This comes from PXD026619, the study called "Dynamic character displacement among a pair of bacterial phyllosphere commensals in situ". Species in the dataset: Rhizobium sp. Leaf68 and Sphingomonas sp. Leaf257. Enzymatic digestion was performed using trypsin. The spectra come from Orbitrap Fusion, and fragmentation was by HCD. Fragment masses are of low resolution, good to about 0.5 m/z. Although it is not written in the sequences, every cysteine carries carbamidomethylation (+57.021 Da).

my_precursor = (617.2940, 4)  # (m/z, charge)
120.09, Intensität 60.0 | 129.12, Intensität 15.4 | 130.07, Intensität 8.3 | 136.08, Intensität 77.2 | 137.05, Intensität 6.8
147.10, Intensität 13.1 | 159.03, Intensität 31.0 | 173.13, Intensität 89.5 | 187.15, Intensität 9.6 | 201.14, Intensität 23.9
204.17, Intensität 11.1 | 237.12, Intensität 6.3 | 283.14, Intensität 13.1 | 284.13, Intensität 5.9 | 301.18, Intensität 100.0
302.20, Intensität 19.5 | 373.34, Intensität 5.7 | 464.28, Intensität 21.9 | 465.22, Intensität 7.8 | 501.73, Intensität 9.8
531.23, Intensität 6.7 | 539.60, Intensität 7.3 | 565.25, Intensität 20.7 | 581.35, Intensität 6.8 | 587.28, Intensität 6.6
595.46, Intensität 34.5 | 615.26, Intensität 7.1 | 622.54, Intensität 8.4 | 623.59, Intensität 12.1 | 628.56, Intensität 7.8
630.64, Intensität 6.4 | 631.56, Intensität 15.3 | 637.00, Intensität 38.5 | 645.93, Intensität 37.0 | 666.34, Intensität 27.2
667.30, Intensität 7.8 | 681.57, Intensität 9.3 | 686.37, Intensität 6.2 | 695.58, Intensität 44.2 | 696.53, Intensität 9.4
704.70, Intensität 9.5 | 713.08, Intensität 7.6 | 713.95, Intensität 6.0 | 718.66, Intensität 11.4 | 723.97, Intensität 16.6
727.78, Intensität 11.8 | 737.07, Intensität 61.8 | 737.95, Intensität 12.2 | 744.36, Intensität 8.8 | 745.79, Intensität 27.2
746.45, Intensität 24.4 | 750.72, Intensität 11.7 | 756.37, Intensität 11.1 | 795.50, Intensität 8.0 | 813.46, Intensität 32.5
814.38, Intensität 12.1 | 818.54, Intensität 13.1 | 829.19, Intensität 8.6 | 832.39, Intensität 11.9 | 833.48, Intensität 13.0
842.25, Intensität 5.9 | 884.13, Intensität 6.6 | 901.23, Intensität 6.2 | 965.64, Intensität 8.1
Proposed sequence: TVWGDHDRFFQTYFTTYPGK
Match confidence: near certain
Modified residues: none; Formula: C117H156N28O32; Calculated mass: 2465.1440 Da; Precursor error: +1.2 ppm; Residues whose order the peaks leave open: T1-V2, W3-D5, H6-F10
Labelled peaks: 120.09: immonium F, 129.12: y1-H2O+, 136.08: immonium Y, 147.10: y1+, 159.03: immonium W, 173.13: a2+, 187.15: y2-NH3+, 201.14: b2+, 204.17: y2+, 283.14: y3-H2O+ or y5++, 301.18: y3+, 464.28: y4+, 465.22: y4+ M+1, 531.23: a5+, 565.25: y5+, 631.56: b10++, 637.00: y15+++, 666.34: y6+, 667.30: y6+ M+1, 686.37: b11-H2O++, 695.58: b11++, 737.07: b12-H2O++, 745.79: b12++, 813.46: y7+, 814.38: y7+ M+1, 818.54: b13-H2O++